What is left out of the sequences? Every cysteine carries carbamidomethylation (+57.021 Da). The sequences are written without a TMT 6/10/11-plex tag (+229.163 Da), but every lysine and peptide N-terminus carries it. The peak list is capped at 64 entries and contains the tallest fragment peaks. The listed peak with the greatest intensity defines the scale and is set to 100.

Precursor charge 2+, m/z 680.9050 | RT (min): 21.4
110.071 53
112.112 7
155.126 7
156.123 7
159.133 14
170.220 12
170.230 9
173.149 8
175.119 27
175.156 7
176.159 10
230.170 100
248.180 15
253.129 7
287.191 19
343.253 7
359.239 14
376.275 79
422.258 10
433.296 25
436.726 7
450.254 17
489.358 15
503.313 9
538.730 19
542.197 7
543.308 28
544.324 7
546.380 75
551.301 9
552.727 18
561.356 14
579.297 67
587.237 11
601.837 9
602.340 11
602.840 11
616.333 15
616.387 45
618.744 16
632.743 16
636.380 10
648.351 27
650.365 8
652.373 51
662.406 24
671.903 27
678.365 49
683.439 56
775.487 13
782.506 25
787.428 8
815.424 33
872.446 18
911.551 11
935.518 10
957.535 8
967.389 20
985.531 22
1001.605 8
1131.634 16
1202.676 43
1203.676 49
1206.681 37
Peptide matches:
1. GYEVHGIK - 65%
2. GYEVHGLK - 35%
Labelled peaks, taking the likeliest candidate:
  230.170 cleaved tag
  376.275 y1
  546.380 y3
  579.297 b3
  683.439 y4
  110.071 H immonium
  678.365 b4
  815.424 b5
  671.903 parent-H2O^2+
  782.506 y5
  985.531 b7
  287.191 b1
  872.446 b6
  450.254 b2
  489.358 y2
  911.551 y6
  422.258 a2
  551.301 a3
  957.535 a7
  650.365 a4
  787.428 a5
  436.726 b6^2+

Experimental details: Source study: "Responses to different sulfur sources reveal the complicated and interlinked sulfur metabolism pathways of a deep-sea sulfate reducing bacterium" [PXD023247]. The sample analysed here came from Oceanidesulfovibrio marinus. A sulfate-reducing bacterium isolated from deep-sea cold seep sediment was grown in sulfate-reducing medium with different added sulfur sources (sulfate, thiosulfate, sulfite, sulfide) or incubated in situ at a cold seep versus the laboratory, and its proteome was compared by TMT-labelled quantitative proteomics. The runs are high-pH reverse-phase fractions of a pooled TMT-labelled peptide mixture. Experimental condition: run type: fraction series; strain: CS1; material: cells. Protein cleavage by trypsin. Acquisition: HCD on Q Exactive Plus.